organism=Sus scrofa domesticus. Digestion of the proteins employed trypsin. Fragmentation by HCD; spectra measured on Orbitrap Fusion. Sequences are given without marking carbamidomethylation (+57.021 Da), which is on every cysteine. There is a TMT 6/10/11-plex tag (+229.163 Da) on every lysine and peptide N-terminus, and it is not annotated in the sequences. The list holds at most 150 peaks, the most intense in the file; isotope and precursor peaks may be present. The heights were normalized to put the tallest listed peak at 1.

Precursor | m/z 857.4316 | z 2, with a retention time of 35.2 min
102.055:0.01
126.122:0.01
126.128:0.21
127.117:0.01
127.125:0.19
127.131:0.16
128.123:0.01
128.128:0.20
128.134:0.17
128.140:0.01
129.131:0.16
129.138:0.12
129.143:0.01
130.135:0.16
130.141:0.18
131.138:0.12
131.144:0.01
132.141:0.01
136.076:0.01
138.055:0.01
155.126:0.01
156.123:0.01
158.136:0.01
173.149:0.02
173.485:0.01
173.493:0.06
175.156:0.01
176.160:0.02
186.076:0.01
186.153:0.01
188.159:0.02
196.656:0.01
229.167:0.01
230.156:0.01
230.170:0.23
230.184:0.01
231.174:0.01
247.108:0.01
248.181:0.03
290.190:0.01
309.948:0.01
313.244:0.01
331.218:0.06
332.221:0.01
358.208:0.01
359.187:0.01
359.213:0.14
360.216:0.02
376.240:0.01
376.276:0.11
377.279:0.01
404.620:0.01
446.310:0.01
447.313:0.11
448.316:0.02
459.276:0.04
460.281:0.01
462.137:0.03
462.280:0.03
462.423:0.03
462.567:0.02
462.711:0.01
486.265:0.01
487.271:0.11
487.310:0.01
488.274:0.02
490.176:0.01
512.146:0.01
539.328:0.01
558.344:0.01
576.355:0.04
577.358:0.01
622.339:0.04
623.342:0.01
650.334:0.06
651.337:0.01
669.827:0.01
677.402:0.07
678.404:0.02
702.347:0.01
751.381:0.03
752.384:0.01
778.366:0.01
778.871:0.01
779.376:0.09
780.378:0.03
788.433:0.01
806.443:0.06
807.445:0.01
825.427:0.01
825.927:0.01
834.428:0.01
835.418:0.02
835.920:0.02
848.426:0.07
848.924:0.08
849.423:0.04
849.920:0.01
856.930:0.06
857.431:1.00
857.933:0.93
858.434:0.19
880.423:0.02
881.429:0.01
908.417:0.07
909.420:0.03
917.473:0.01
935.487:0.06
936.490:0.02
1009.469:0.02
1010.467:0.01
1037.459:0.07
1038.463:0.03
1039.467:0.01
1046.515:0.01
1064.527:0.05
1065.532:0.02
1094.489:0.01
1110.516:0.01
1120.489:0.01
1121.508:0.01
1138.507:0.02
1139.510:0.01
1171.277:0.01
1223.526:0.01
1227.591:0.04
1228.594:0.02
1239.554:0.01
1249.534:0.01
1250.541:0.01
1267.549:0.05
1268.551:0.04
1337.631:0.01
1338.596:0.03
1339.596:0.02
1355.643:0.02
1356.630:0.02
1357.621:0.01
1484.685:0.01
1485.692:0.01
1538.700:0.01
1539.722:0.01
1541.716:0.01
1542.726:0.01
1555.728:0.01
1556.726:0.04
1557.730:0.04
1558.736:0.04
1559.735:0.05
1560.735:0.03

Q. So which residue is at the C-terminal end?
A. Lysine (K)

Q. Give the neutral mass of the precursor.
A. 1712.849 Da, calculated as (m/z − 1.00728) × 2.

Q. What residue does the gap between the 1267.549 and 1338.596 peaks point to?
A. The difference is 71.047, which corresponds to alanine (A), residue mass 71.037.

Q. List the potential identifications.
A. EQYEEETEAK
Reliability: very strong

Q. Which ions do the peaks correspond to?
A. 857.431 = precursor^2; 857.933 = precursor^2 M+1; 230.170 = intact tag; 126.128 = tag reporter; 128.128 = tag reporter; 858.434 = precursor^2 M+2; 127.125 = tag reporter; 130.141 = tag reporter; 128.134 = tag reporter; 129.131 = tag reporter; 127.131 = tag reporter; 130.135 = tag reporter; 359.213 = b1; 131.138 = tag reporter; 129.138 = tag reporter; 447.313 = y2; 487.271 = b2; 376.276 = y1; 779.376 = b4; 848.924 = precursor-H2O^2 M+1; 677.402 = y4; 1037.459 = b6; 908.417 = b5; 848.426 = precursor-H2O^2; 935.487 = y6; 331.218 = a1; 650.334 = b3; 806.443 = y5; 1267.549 = b8; 1064.527 = y7; 849.423 = precursor-H2O^2 M+2; 459.276 = a2; 622.339 = a3; 1227.591 = y8; 576.355 = y3; 1268.551 = b8 M+1; 780.378 = b4 M+1; 1038.463 = b6 M+1; 909.420 = b5 M+1; 1338.596 = b9; 751.381 = a4; 1138.507 = b7; 1355.643 = y9; 880.423 = a5; 1228.594 = y8 M+1; 936.490 = y6 M+1; 488.274 = b2 M+1; 678.404 = y4 M+1; 360.216 = b1 M+1; 1065.532 = y7 M+1; 448.316 = y2 M+1; 1009.469 = a6; 1339.596 = b9 M+1; 1139.510 = b7 M+1; 807.445 = y5 M+1; 1249.534 = b8-H2O; 231.174 = intact tag M+1; 377.279 = y1 M+1; 1120.489 = b7-H2O; 917.473 = y6-H2O; 1239.554 = a8; 651.337 = b3 M+1; 1110.516 = a7; 623.342 = a3 M+1; 577.358 = y3 M+1; 752.384 = a4 M+1; 881.429 = a5 M+1; 1046.515 = y7-H2O; 1250.541 = b8-H2O M+1; 788.433 = y5-H2O; 128.123 = tag reporter; 1337.631 = y9-H2O; 332.221 = a1 M+1; 1010.467 = a6 M+1; 126.122 = tag reporter; 131.144 = tag reporter; 1039.467 = b6 M+2; 849.920 = precursor-H2O^2 M+3; 136.076 = imm(Y); 558.344 = y3-H2O; 460.281 = a2 M+1; 132.141 = tag reporter M+1; 128.140 = tag reporter; 102.055 = imm(E); 129.143 = tag reporter